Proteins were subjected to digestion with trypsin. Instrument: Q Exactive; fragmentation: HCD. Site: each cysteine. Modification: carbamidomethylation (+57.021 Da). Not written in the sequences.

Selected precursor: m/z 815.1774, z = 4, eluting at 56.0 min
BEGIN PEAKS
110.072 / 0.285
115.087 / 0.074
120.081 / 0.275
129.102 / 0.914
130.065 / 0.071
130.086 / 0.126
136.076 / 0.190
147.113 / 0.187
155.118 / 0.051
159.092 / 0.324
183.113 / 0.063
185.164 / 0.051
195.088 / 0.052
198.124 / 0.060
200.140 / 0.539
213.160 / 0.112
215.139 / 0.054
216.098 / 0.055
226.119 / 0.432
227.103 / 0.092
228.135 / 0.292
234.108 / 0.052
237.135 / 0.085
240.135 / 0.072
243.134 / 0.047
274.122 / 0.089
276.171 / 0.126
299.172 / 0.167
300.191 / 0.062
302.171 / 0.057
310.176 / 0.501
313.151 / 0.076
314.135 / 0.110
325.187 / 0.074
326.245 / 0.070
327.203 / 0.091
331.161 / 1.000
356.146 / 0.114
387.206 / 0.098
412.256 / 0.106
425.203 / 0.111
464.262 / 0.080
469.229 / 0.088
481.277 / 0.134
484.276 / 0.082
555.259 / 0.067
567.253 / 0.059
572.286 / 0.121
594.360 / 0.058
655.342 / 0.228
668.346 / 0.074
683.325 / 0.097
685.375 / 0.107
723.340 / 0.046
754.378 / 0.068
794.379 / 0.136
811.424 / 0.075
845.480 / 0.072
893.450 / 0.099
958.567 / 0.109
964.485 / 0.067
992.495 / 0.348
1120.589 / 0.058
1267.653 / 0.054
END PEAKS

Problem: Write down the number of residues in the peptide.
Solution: 29 residues in total.

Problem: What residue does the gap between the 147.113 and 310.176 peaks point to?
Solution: The distance between the peaks is 163.063, which fits the residue mass of tyrosine (Y), 163.063.

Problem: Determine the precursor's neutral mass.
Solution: It comes to 3256.680 Da, via (m/z − 1.00728) × 4.

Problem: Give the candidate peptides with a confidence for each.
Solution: NIVHGSDAVASAQKEIALWFKPEELVDYK (confidence 99%)

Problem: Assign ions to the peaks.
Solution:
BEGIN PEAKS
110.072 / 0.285 [immonium H]
115.087 / 0.074 [none]
120.081 / 0.275 [immonium F]
129.102 / 0.914 [y1-H2O]
130.065 / 0.071 [none]
130.086 / 0.126 [y1-NH3]
136.076 / 0.190 [immonium Y]
147.113 / 0.187 [y1]
155.118 / 0.051 [none]
159.092 / 0.324 [immonium W]
183.113 / 0.063 [none]
185.164 / 0.051 [none]
195.088 / 0.052 [none]
198.124 / 0.060 [none]
200.140 / 0.539 [a2]
213.160 / 0.112 [none]
215.139 / 0.054 [none]
216.098 / 0.055 [none]
226.119 / 0.432 [none]
227.103 / 0.092 [none]
228.135 / 0.292 [b2]
234.108 / 0.052 [none]
237.135 / 0.085 [none]
240.135 / 0.072 [none]
243.134 / 0.047 [none]
274.122 / 0.089 [none]
276.171 / 0.126 [none]
299.172 / 0.167 [none]
300.191 / 0.062 [none]
302.171 / 0.057 [none]
310.176 / 0.501 [y2]
313.151 / 0.076 [none]
314.135 / 0.110 [none]
325.187 / 0.074 [none]
326.245 / 0.070 [none]
327.203 / 0.091 [b3]
331.161 / 1.000 [none]
356.146 / 0.114 [internal PEE]
387.206 / 0.098 [none]
412.256 / 0.106 [none]
425.203 / 0.111 [y3]
464.262 / 0.080 [b4]
469.229 / 0.088 [internal PEEL]
481.277 / 0.134 [none]
484.276 / 0.082 [none]
555.259 / 0.067 [none]
567.253 / 0.059 [none]
572.286 / 0.121 [none]
594.360 / 0.058 [none]
655.342 / 0.228 [none]
668.346 / 0.074 [none]
683.325 / 0.097 [internal PEELVD]
685.375 / 0.107 [none]
723.340 / 0.046 [b7]
754.378 / 0.068 [b15++]
794.379 / 0.136 [b8]
811.424 / 0.075 [none]
845.480 / 0.072 [none]
893.450 / 0.099 [b9]
958.567 / 0.109 [none]
964.485 / 0.067 [b10]
992.495 / 0.348 [y8]
1120.589 / 0.058 [y9]
1267.653 / 0.054 [y10]
END PEAKS

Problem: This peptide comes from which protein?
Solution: Nucleoside diphosphate kinase (BOX15_Mlig008873g3, A0A267FLE0), residues 120 to 148 (other genes whose proteins hold it: 1).

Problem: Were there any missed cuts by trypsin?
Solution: 1, C-terminal to K14.